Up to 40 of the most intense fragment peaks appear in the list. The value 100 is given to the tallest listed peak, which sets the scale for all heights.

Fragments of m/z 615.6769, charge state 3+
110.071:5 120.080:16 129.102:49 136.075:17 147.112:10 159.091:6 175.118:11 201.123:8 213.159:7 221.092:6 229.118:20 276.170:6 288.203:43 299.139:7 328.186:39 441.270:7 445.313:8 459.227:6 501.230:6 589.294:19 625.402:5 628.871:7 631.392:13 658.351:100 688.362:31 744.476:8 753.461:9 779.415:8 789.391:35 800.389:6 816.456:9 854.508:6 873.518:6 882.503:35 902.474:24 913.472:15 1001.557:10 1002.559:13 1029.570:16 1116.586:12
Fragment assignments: 120.080 = immonium F, 175.118 = y_1, 276.170 = internal FK, 288.203 = y_2, 589.294 = y_5, 625.402 = b_5, 628.871 = b_11++, 658.351 = y_12-H2O++, 688.362 = y_6, 753.461 = b_7, 779.415 = b_14++, 816.456 = y_7, 854.508 = a_8, 882.503 = b_8, 1029.570 = b_9
Likeliest peptide: IREIIGAEFKVEGDLR
Probability: 99%
Modifications: none | Molecular formula: C82H137N23O25 | Intensity explained: 48% | Bonds covered: 8 of 15 | From protein: Small ribosomal subunit protein uS13 (rpsM, A0A0H5B2R3) | Protein positions: 57-72 | Organism: Prevotella intermedia | Observed mass: 1844.009 Da | Order not shown by the fragments: I1-I5, G6-A7, E12-D14
Likely interfering peptide: IDVLMPGETVR/2 at m/z 615.33, with 229.118 = b_2, 328.186 = b_3, 441.270 = b_4, 789.391 = y_7, 902.474 = y_8

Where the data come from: Source organism: Prevotella intermedia ATCC 25611 = DSM 20706. Recorded for this sample: strain: ATCC 25611; medium: brain-heart infusion and tryptic soy broth with hemin, vitamin K and cysteine; time: 24 h growth. Enzyme used for proteolysis: trypsin. The measurements were made on Orbitrap Fusion Lumos.